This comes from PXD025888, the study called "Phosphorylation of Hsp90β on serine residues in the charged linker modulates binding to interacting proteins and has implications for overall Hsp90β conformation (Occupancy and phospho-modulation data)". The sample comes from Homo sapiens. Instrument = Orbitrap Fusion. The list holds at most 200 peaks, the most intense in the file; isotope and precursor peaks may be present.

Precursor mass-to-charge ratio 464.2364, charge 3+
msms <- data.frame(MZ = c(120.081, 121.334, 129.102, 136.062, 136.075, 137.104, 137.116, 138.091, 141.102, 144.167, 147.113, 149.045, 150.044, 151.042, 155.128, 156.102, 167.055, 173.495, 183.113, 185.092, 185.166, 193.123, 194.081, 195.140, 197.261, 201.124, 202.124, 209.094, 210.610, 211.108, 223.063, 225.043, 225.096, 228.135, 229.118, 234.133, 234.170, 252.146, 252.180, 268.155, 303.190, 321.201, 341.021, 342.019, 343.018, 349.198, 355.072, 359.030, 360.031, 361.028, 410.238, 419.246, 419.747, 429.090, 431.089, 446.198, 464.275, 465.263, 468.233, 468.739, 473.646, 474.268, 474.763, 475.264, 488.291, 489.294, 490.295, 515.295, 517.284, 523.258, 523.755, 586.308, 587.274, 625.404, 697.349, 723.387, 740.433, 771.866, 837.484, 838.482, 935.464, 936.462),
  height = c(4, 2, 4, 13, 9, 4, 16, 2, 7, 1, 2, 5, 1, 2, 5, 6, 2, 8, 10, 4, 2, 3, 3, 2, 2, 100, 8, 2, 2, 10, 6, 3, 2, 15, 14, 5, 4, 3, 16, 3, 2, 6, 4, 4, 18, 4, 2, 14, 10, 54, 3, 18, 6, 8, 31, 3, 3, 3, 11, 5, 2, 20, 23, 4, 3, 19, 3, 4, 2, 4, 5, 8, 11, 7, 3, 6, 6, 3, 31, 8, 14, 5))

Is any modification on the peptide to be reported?
Yes. Modification list: a heavy SILAC label on K7, phosphorylation on S10 and a heavy SILAC label on K12.

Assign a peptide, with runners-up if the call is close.
DLVQPDK(+8)PAS(ph)PK(+8) (99%)

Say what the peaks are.
137.116  y1-H2O
155.128  y1
201.124  a2
202.124  a2 iso1
211.108  b2-H2O
228.135  internal VQ
229.118  b2
234.170  y2-H2O
252.146  internal DK(+8)
252.180  y2
321.201  y3-H3PO4
349.198  internal PDK(+8)
419.246  y8-H3PO4²⁺
419.747  y8-H3PO4²⁺ iso1
468.233  y8²⁺
468.739  y8²⁺ iso1
489.294  y5-H3PO4
490.295  y5-H3PO4 iso1
517.284  internal PDK(+8)PA
523.258  y9-H2O²⁺
523.755  y9-NH3²⁺
587.274  y5
625.404  y6-H3PO4
723.387  y6
740.433  y7-H3PO4
837.484  y8-H3PO4
838.482  y8-H3PO4 iso1
935.464  y8
936.462  y8 iso1

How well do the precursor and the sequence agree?
Theory gives m/z 464.2365; the error is then -0.2 ppm.